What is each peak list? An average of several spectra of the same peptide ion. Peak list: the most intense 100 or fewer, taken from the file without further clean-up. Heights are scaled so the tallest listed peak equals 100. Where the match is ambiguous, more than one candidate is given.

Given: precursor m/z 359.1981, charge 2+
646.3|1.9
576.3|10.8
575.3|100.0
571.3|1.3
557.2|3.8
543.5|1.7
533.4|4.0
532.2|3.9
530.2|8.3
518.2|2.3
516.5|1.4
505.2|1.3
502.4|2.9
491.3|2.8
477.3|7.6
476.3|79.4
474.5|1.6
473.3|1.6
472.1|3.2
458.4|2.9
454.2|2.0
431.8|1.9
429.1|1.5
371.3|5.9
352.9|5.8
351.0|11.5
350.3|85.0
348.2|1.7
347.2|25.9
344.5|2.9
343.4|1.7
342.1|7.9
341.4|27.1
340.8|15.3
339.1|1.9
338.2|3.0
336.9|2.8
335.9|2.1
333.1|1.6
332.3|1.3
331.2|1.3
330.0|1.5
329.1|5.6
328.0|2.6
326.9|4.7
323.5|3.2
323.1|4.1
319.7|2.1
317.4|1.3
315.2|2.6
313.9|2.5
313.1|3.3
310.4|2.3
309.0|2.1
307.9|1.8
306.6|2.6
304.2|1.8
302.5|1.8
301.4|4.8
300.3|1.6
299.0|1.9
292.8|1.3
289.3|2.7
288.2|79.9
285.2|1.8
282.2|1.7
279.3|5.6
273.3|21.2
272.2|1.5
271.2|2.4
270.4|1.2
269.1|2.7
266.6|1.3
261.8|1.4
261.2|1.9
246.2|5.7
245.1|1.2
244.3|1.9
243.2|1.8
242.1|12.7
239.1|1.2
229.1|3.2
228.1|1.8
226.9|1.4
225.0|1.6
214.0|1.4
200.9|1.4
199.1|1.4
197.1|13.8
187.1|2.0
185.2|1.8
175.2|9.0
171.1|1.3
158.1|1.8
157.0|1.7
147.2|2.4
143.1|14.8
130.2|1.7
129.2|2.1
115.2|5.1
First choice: AAVETAR
Confidence in the match: near certain, 99%
Mods: none | Bonds covered: 5 of 6 | Protein match: Multidrug efflux pump subunit AcrA (acrA, P0AE06) | Protein positions: 162-168
Annotated peaks: 115.2 a(2), 143.1 b(2), 175.2 y(1), 242.1 b(3), 246.2 y(2), 288.2 y(5)++, 347.2 y(3), 350.3 parent-H2O++, 351.0 parent-NH3++, 371.3 b(4), 454.2 b(5)-H2O, 476.3 y(4), 477.3 y(4) isotope, 575.3 y(5), 576.3 y(5) isotope

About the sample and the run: Sample origin: Escherichia coli. MS/MS fragmentation: CID. Low-resolution MS/MS; allow 0.5 m/z on fragment masses.